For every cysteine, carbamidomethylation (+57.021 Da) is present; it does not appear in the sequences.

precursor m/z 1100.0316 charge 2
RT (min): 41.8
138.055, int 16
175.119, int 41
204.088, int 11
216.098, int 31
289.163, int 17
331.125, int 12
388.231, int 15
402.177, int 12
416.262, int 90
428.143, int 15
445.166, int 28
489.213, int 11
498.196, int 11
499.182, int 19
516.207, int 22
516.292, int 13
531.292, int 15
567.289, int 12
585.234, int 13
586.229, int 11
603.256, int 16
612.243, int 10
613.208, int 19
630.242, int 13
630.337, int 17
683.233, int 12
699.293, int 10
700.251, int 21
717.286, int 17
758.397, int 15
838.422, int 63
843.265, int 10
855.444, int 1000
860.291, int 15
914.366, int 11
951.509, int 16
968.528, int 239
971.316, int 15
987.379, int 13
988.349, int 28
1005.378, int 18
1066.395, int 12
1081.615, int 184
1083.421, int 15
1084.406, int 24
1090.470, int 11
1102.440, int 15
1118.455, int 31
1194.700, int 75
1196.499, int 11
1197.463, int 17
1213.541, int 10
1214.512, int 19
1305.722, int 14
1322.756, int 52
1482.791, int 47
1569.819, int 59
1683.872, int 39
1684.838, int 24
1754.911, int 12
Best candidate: NTNDANSCQIIIPQNQVNR (99%)
Elemental formula: C88H147N31O33S
Calculated mass: 2198.0498 Da
Matched intensity: 85%
Backbone bonds with an ion: 16 of 18
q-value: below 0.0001
Peak identities: 175.119 -> y1; 289.163 -> y2; 388.231 -> y3; 516.292 -> y4; 630.337 -> y5; 758.397 -> y6; 855.444 -> y7; 968.528 -> y8; 1081.615 -> y9; 1194.700 -> y10; 1322.756 -> y11; 1482.791 -> y12; 1569.819 -> y13; 1683.872 -> y14; 1754.911 -> y15; 216.098 -> b2; 445.166 -> b4; 516.207 -> b5; 630.242 -> b6; 717.286 -> b7; 1005.378 -> b9; 1118.455 -> b10; 838.422 -> y7-NH3; 951.509 -> y8-NH3; 1305.722 -> y11-NH3; 428.143 -> b4-NH3; 498.196 -> b5-H2O; 499.182 -> b5-NH3; 612.243 -> b6-H2O; 700.251 -> b7-NH3; 860.291 -> b8-NH3; 988.349 -> b9-NH3; 1213.541 -> b11-H2O; 1214.512 -> b11-NH3; 331.125 -> int(TND); 489.213 -> int(SCQI); 567.289 -> int(PQNQV)

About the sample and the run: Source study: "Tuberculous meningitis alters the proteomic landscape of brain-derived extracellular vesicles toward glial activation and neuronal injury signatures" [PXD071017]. This one is from Oryctolagus cuniculus. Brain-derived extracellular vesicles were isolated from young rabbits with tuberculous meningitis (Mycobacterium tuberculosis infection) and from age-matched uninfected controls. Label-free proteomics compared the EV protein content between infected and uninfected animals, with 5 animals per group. The sample: material: brain-derived extracellular vesicles. Peptides were produced with trypsin as the protease. The spectra were recorded on Orbitrap Exploris 240.